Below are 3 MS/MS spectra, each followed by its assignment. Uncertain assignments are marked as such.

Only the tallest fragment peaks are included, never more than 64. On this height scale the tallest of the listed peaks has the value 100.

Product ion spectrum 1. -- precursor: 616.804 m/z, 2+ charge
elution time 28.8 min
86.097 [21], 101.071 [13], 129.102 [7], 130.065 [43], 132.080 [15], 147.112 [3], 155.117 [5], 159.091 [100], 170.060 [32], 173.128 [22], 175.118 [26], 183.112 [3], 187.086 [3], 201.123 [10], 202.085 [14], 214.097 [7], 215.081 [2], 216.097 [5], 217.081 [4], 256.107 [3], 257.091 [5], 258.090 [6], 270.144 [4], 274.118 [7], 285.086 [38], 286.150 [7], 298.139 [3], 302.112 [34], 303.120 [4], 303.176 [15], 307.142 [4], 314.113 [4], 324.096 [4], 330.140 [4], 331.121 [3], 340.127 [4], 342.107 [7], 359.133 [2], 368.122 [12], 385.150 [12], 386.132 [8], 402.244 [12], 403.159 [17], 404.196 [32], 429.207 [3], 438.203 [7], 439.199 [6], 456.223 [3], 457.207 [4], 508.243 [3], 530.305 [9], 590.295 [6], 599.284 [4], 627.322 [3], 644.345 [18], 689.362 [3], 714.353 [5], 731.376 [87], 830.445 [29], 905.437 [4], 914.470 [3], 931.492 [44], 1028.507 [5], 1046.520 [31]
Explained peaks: 175.118 y1 +R; 303.176 y2 +Q; 402.244 y3 +V; 530.305 y4 +Q; 644.345 y5 +N; 731.376 y6 +S; 830.445 y7 +V; 931.492 y8 +T; 1046.520 y9 +D; 302.112 b2 +WD; 403.159 b3 +T; 286.150 y2-NH3; 627.322 y5-NH3; 714.353 y6-NH3; 914.470 y8-NH3; 1028.507 y9-H2O; 385.150 b3-H2O; 274.118 a2; 173.128 internal TV-CO; 183.112 internal TV-H2O; 201.123 internal TV; 217.081 internal DT; 330.140 internal SNQ; 429.207 internal VSNQ; 101.071 Imm-Q; 159.091 Imm-W
Possible identities:
1. WDTVSNQVQR | 99%
Bond coverage: 9 of 9

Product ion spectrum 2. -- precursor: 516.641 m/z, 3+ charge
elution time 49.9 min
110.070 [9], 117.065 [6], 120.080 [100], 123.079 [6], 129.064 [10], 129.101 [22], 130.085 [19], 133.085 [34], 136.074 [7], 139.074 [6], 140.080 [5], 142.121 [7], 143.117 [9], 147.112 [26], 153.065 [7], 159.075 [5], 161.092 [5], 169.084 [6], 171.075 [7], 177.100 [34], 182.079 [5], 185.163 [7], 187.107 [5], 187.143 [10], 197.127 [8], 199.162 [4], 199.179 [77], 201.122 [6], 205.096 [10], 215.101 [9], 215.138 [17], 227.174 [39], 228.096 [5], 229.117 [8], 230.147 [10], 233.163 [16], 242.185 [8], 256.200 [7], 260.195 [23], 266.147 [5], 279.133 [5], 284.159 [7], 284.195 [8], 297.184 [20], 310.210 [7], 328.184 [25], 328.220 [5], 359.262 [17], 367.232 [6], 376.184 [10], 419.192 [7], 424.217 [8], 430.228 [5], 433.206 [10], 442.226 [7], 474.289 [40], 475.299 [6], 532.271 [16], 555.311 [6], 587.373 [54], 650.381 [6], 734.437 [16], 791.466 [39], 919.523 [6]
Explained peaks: 147.112 y1 +K; 260.195 y2 +I; 359.262 y3 +V; 474.289 y4 +D; 587.373 y5 +I; 734.437 y6 +F; 791.466 y7 +G; 919.523 y9 +GA; 227.174 b2 +LL; 129.101 y1-H2O; 130.085 y1-NH3; 242.185 y2-H2O; 199.179 a2; 129.064 internal GA; 159.075 internal TG; 177.100 internal GF-CO; 187.107 internal DV-CO; 187.143 internal LT-CO; 197.127 internal LT-H2O; 201.122 internal ID-CO; 205.096 internal GF; 215.101 internal DV; 215.138 internal LT; 229.117 internal ID; 310.210 internal LLT-H2O; 328.184 internal IDV; 328.220 internal LLT; 376.184 internal FID; 433.206 internal GFID; 120.080 Imm-F
Possible identities:
1. LLLTSTGAGFIDVIK | 98%
Bond coverage: 9 of 14

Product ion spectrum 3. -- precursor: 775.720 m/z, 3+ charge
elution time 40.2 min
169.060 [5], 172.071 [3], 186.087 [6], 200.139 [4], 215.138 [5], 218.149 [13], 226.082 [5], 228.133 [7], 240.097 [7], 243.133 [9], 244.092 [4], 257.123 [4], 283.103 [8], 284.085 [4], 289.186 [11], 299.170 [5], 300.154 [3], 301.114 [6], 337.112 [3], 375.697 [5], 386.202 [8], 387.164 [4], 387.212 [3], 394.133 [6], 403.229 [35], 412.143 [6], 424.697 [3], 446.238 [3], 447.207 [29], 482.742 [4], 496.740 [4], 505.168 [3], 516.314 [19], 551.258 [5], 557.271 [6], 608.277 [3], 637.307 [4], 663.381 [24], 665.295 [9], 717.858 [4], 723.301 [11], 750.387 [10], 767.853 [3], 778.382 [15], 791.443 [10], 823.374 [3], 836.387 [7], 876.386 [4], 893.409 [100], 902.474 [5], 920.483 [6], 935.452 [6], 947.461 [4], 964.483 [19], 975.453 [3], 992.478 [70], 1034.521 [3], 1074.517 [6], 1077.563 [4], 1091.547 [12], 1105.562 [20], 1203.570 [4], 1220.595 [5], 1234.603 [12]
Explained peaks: no assignments
Possible identities: no peptide assigned

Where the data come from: Protein digestion was performed with trypsin. Fragmentation used: HCD.